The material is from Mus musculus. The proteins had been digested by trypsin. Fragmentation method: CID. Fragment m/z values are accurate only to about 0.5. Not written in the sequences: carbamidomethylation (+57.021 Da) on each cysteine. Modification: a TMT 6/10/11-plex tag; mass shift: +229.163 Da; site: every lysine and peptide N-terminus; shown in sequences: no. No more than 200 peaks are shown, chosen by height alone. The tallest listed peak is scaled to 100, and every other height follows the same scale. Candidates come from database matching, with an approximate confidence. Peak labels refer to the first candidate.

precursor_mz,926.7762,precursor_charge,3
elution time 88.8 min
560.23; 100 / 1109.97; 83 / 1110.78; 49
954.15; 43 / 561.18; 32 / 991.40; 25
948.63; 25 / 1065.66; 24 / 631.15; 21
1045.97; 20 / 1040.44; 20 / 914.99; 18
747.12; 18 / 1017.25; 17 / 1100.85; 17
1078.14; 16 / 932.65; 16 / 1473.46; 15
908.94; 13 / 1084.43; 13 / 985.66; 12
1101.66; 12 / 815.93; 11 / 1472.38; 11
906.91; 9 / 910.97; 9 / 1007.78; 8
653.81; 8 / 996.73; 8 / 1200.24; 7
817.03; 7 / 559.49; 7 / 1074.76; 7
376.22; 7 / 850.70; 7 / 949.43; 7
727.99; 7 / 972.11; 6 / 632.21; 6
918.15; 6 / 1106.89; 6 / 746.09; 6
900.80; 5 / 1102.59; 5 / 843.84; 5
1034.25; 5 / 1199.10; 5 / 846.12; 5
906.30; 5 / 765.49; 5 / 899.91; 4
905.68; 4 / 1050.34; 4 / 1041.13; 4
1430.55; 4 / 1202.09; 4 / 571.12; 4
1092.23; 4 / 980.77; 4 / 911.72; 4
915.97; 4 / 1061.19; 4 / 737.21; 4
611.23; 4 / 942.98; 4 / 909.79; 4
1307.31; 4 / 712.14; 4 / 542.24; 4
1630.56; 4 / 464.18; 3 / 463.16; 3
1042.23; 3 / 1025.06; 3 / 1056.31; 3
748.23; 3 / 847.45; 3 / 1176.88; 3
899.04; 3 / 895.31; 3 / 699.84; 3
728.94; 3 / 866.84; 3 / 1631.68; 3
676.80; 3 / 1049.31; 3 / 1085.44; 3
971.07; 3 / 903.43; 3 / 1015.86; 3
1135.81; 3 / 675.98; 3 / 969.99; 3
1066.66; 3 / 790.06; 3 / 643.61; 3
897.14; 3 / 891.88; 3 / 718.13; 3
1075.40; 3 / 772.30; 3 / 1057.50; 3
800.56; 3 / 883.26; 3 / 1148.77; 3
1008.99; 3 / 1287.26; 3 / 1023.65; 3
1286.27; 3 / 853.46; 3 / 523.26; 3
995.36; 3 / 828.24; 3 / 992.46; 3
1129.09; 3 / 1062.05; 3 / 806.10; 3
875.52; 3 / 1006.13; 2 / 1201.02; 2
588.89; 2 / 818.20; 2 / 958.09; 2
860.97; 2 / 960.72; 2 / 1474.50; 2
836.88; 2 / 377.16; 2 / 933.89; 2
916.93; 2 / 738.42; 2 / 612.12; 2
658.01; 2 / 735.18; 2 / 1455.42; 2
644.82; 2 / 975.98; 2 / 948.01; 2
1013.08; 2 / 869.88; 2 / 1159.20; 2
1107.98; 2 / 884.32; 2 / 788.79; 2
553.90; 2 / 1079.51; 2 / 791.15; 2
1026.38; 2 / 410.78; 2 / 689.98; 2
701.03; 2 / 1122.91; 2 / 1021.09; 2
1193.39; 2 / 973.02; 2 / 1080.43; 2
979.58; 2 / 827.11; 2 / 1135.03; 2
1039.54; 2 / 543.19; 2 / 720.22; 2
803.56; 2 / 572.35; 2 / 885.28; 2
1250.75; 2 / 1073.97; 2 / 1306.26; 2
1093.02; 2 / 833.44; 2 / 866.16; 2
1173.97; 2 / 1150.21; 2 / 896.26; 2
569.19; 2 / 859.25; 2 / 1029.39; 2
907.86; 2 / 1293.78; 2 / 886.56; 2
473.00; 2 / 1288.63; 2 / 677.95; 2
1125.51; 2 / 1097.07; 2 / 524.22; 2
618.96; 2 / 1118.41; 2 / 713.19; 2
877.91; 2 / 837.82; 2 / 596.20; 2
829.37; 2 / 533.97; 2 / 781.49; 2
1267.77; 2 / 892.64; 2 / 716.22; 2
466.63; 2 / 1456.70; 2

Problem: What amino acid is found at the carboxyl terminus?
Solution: Lysine, written K.

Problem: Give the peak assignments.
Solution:
y1	376.22
y2	463.16
y3	560.23
y4	631.15
y7	932.65
y12^2	747.12
b2	464.18
b3	611.23
b11	1472.38
b13	1630.56
b13^2	815.93
b17^2	1017.25
b19^2	1109.97
b15-H2O^2	914.99
b17-H2O^2	1007.78
b18-H2O^2	1065.66
b19-H2O^2	1100.85
b8 or y19^2	1084.43
y1 M+1	377.16
y3 M+1	561.18
y4 M+1	632.21
b13 M+1	1631.68

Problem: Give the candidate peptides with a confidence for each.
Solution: SFFTDGSLDSWGTSEDADAPSK - firm